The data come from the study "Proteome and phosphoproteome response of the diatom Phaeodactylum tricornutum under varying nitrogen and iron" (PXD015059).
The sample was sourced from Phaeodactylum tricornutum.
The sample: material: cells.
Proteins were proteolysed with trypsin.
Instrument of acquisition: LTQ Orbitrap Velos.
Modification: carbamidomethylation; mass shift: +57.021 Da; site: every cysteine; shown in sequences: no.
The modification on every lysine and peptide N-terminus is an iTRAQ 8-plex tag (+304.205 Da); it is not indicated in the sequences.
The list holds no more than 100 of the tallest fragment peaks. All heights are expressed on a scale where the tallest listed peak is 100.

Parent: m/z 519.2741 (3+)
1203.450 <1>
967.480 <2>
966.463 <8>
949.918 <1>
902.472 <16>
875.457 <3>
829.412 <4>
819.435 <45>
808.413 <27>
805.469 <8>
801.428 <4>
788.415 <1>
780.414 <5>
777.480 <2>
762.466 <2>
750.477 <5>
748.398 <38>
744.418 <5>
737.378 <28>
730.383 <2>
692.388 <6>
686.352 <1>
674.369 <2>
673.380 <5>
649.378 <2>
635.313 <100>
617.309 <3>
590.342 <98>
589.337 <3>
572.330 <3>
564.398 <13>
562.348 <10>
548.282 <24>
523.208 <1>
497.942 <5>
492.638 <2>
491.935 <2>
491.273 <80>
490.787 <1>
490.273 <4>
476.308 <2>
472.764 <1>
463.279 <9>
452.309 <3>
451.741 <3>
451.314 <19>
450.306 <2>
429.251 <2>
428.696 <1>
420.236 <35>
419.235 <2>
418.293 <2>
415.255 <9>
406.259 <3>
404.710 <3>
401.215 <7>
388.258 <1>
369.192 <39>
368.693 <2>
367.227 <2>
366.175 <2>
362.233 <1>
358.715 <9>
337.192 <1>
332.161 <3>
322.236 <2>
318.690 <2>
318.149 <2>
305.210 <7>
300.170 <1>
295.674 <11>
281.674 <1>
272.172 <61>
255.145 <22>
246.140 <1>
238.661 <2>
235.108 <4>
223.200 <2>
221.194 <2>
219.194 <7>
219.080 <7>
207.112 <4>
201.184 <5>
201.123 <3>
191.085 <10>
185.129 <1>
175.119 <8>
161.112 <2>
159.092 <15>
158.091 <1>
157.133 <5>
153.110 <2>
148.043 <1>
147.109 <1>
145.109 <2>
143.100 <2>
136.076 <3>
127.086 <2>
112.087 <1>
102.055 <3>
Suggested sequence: DAVM(ox)ALSFEPR - confident
Precursor mass error: -0.9 ppm
Intensity explained: 74%
Organism: Phaeodactylum tricornutum
Residues whose order the peaks leave open: none
Peaks accounted for: 102.055 is Imm-E, 112.087 is Imm-R-NH3, 157.133 is AL-CO internal, 158.091 is y1-NH3, 175.119 is y1, 185.129 is AL internal, 191.085 is M(ox)A-CO internal, 201.123 is LS internal, 207.112 is SF-CO internal, 219.080 is M(ox)A internal, 235.108 is SF internal, 255.145 is y2-NH3, 272.172 is y2, 305.210 is intact tag, 318.149 is AVM(ox) internal, 332.161 is M(ox)AL internal, 401.215 is y3, 420.236 is b1, 463.279 is a2, 491.273 is b2, 497.942 is p-CH4SO³⁺, 548.282 is y4, 562.348 is a3, 572.330 is b3-H2O, 590.342 is b3, 617.309 is y5-H2O, 635.313 is y5, 673.380 is b4-CH4SO, 730.383 is y6-H2O, 737.378 is b4, 744.418 is b5-CH4SO, 748.398 is y6, 801.428 is y7-H2O, 808.413 is b5, 819.435 is y7, 902.472 is y8-CH4SO, 966.463 is y8